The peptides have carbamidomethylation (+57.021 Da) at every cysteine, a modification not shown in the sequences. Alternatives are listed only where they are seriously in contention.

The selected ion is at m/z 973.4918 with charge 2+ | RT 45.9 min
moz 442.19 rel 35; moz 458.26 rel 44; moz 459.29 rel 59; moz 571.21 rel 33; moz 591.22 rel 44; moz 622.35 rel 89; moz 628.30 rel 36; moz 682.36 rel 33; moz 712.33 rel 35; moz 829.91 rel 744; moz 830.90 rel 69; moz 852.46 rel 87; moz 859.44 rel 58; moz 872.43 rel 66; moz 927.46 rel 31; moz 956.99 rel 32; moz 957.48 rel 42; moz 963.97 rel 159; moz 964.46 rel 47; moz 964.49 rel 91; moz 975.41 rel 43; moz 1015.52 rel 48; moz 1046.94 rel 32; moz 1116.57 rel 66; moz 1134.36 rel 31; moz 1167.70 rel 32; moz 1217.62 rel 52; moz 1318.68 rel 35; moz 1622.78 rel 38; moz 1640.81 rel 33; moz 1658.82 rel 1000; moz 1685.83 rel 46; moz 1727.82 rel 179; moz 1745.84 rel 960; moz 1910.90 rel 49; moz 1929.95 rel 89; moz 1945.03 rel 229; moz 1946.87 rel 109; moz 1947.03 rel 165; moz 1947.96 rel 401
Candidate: TVSPNETTTYMVYAIGAK, 0.99
Modifications: none
Molecular formula: C86H136N20O29S
Calculated monoisotopic mass: 1944.9503 Da
Mass error: +9.6 ppm
Share of listed intensity explained: 64%
Cleavages seen: 9 of 17
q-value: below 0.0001
Species: Chryseobacterium nematophagum
Measured neutral mass: 1944.969 Da
Residues whose order the peaks leave open: T1-V2, P4-E6, M11-V12, A14-K18
Ion assignments:
1658.82: y15
1745.84: y16
829.91: y15^2
1727.82: y16-H2O
964.49: precursor-H2O^2
622.35: y6
852.46: y8
1116.57: y10
459.29: y5
1217.62: y11
1015.52: y9
628.30: b6
1318.68: y12
442.19: internal PNET
1640.81: y15-H2O

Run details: Origin (species): Chryseobacterium nematophagum. The sample: material: culture supernatant (secreted proteins); genotype: wild type; time: overnight culture; extract: TCA precipitation. For digestion, trypsin was used. Note that the instrument was timsTOF HT.